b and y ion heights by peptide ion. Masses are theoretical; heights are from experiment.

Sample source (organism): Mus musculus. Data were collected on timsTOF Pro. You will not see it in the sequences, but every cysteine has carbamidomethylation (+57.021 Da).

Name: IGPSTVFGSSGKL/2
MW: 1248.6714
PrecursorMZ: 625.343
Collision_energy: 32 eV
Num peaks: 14
317.218 480 y3
355.198 749 b4
404.250 547 y4
491.282 557 y5
548.304 999 y6
555.314 960 b6
695.372 682 y7
702.382 509 b7
759.404 202 b8
794.441 663 y8
846.436 624 b9
895.488 384 y9
982.520 355 y10
1079.573 230 y11

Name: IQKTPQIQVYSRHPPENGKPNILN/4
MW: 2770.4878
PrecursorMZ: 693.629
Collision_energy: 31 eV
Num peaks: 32
348.706 215 b6²⁺
359.229 340 y3
370.245 173 b3
405.248 196 b7²⁺
469.277 209 b8²⁺
471.293 199 b4
518.811 340 b9²⁺
548.293 170 y10²⁺
568.345 93 b5
570.325 148 y5
596.820 999 y11²⁺
665.349 177 y12²⁺
696.404 411 b6
698.420 212 y6
721.909 180 b12²⁺
743.400 186 y13²⁺
755.441 212 y7
786.916 154 y14²⁺
790.439 427 b13²⁺
809.488 61 b7
868.447 170 y15²⁺
869.484 61 y8
887.492 231 b15²⁺
917.982 244 y16²⁺
937.547 84 b8
952.013 161 b16²⁺
982.011 199 y17²⁺
998.527 119 y9
1009.034 254 b17²⁺
1038.553 228 y18²⁺
1095.579 67 y10
1102.582 199 y19²⁺

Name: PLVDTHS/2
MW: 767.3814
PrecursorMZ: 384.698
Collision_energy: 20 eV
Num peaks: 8
310.213 115 b3
344.156 110 y3
425.239 163 b4
459.183 286 y4
526.287 216 b5
558.252 999 y5
663.346 136 b6
671.336 454 y6

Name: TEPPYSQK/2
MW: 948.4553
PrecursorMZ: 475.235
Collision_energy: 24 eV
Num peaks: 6
328.150 147 b3
362.203 123 y3
425.203 63 b4
525.267 107 y4
622.320 277 y5
719.372 999 y6

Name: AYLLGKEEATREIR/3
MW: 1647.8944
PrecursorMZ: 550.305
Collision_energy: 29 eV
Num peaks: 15
348.192 318 b3
373.219 41 y6²⁺
388.221 236 b7²⁺
461.276 186 b4
502.262 195 y8²⁺
518.297 195 b5
566.309 300 y9²⁺
594.820 999 y10²⁺
651.362 745 y11²⁺
707.904 654 y12²⁺
737.899 445 b13²⁺
789.436 232 y13²⁺
874.474 191 y7
904.477 277 b8
1003.517 213 y8

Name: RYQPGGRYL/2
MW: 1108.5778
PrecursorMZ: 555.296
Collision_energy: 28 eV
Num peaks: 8
320.172 599 b2
448.230 885 b3
565.309 970 y5
602.305 999 b5
659.326 699 b6
662.362 985 y6
790.421 157 y7
953.484 699 y8

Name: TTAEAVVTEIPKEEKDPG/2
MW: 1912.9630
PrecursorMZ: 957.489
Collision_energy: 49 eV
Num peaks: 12
403.182 611 b4
474.219 638 b5
545.257 874 y5
573.288 611 b6
672.356 652 b7
674.299 472 y6
773.404 486 b8
802.394 597 y7
899.447 999 y8
902.447 694 b9
1012.531 736 y9
1015.531 846 b10

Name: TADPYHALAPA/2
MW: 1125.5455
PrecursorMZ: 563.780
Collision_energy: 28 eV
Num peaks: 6
385.172 518 b4
685.294 999 b6
756.331 469 b7
839.441 617 y8
869.415 284 b8
940.452 913 b9

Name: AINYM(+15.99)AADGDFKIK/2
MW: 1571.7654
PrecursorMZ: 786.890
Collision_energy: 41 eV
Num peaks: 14
299.171 189 b3
388.292 257 y3
462.235 711 b4
535.360 999 y4
609.270 318 b5
650.387 227 y5
680.307 431 b6
707.409 363 y6
751.344 288 b7
822.436 250 y7
866.371 515 b8
893.473 401 y8
964.510 613 y9
1038.420 76 b10